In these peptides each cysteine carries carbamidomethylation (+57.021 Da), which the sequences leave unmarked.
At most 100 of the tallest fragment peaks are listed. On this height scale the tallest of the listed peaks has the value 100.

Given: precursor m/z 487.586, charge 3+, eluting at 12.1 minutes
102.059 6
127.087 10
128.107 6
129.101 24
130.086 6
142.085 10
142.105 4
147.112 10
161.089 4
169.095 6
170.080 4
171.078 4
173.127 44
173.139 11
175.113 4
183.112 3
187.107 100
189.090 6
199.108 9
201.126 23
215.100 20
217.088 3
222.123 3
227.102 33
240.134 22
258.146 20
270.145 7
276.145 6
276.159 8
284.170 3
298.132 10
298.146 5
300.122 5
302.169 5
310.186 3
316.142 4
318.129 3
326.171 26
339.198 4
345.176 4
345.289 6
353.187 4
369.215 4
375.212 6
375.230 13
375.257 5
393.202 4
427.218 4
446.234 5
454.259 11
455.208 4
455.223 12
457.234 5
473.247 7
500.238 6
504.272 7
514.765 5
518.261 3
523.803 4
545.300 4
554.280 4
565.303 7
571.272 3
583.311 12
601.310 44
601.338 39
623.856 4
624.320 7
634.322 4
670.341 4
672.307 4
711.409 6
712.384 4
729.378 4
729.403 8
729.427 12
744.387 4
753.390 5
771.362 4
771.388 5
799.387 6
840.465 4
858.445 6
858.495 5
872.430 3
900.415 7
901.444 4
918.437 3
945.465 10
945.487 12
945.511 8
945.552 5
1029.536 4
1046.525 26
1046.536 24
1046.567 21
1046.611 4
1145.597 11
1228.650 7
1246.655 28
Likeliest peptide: DVTVTSEKPEVEK
Confidence: secure, 99%
Explained intensity: 43%
Bond coverage: 11 of 12
Measured neutral mass: 1459.736 Da
Matched peaks: 129.101 [y1-H2O]; 130.086 [y1-NH3]; 147.112 [y1]; 187.107 [a2]; 215.100 [b2]; 258.146 [y2-H2O]; 276.159 [y2]; 302.169 [int. TVT]; 318.129 [int. TSE]; 326.171 [int. PEV]; 345.176 [int. SEK]; 375.230 [y3]; 473.247 [y8^2]; 504.272 [y4]; 514.765 [y9-H2O^2]; 583.311 [y5-H2O]; 601.310 [y5]; 711.409 [y6-H2O]; 712.384 [y6-NH3]; 729.403 [y6]; 858.445 [y7]; 945.487 [y8]; 1046.536 [y9]; 1145.597 [y10]; 1228.650 [y11-H2O]; 1246.655 [y11]

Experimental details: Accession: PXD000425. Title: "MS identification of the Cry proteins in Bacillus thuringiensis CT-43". Taxon: Bacillus thuringiensis. Conditions of this sample: strain: CT-43. Proteins were subjected to digestion with trypsin.